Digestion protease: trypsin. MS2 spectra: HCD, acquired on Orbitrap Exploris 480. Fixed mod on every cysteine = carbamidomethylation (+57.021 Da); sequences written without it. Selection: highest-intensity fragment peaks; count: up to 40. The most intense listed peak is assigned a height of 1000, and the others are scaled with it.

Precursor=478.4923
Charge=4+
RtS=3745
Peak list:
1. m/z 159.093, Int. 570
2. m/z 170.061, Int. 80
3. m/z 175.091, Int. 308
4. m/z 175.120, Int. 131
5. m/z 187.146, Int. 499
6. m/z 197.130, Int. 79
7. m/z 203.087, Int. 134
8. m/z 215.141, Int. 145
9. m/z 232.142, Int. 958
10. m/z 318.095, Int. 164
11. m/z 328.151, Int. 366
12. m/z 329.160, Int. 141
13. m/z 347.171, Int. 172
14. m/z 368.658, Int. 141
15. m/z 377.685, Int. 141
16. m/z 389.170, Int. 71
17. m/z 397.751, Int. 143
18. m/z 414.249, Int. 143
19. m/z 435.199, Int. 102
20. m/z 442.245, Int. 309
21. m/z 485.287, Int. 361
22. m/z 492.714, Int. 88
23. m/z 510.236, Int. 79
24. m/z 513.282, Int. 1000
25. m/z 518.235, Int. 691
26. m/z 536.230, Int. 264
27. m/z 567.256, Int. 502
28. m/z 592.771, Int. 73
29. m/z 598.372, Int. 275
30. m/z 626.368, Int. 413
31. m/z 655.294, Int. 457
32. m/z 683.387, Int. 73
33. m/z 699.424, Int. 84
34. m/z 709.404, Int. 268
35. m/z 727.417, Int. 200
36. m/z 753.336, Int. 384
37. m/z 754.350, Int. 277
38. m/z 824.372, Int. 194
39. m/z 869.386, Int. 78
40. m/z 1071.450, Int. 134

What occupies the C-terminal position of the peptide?
Residue: arginine (R).

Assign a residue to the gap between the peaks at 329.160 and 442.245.
The residue mass of leucine or isoleucine (L/I) is 113.084, which matches the gap of 113.085.

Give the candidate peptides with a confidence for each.
RDGLALTLSN(+0.98)DVHGNDGR
Confidence: 0.99

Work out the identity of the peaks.
175.12 -> y1 | 187.15 -> internal-LT-28 | 197.13 -> internal-LT-18 | 215.14 -> internal-LT | 232.14 -> y2 | 318.10 -> internal-SN(+0.98)D | 328.15 -> y6^2 | 329.16 -> b3 | 347.17 -> y3 | 377.69 -> y7^2 | 414.25 -> a4 | 435.20 -> y8^2 | 442.25 -> b4 | 485.29 -> a5 | 492.71 -> y9^2 | 513.28 -> b5 | 518.24 -> y5 | 536.23 -> y10^2 | 592.77 -> y11^2 | 598.37 -> a6 | 626.37 -> b6 | 655.29 -> y6 | 699.42 -> a7 | 709.40 -> b7-18 | 727.42 -> b7 | 869.39 -> y8 | 1071.45 -> y10

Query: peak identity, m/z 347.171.
What appears at m/z 347.171 is y3, namely the last 3 residues (DGR), charge 1+.

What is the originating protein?
30K protein 2 (101735447, E5EVW2), residues 113 to 130 (other genes whose proteins hold it: 1).